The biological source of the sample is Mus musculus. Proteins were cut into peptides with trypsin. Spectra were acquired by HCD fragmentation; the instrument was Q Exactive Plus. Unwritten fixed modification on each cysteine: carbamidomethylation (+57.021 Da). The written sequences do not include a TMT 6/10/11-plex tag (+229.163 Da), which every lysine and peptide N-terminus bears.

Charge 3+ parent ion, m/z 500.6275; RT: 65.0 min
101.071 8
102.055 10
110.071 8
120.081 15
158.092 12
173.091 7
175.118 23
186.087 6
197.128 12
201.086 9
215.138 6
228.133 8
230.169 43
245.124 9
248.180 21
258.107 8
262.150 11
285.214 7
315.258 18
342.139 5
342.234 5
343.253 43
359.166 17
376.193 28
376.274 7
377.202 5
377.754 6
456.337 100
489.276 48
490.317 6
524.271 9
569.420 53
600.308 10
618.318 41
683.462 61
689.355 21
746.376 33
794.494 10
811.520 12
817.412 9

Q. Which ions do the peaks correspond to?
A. 175.118 (y1 +R) | 262.150 (y2 +S) | 376.193 (y3 +N) | 489.276 (y4 +I) | 618.318 (y5 +E) | 689.355 (y6 +A) | 746.376 (y7 +G) | 817.412 (y8 +A) | 343.253 (b1 +I) | 456.337 (b2 +L) | 569.420 (b3 +L) | 683.462 (b4 +N) | 811.520 (b6 +AG) | 158.092 (y1-NH3) | 245.124 (y2-NH3) | 359.166 (y3-NH3) | 600.308 (y5-H2O) | 794.494 (b6-NH3) | 315.258 (a1) | 173.091 (AE-CO internal) | 186.087 (NA internal) | 201.086 (AE internal) | 228.133 (LN internal) | 258.107 (GAE internal) | 102.055 (imm. E) | 230.169 (whole tag)

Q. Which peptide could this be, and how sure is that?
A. ILLNAGAEINSR [high, 99%]

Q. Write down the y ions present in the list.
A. y1, y2, y3, y4, y5, y6, y7 and y8.

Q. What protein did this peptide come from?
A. Ankyrin repeat domain-containing protein 17 (Ankrd17, Q99NH0), residues 1197 to 1208 (other genes whose proteins hold it: 2).

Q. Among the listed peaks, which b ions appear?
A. b1, b2, b3, b4 and b6.

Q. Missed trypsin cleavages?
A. The peptide contains none.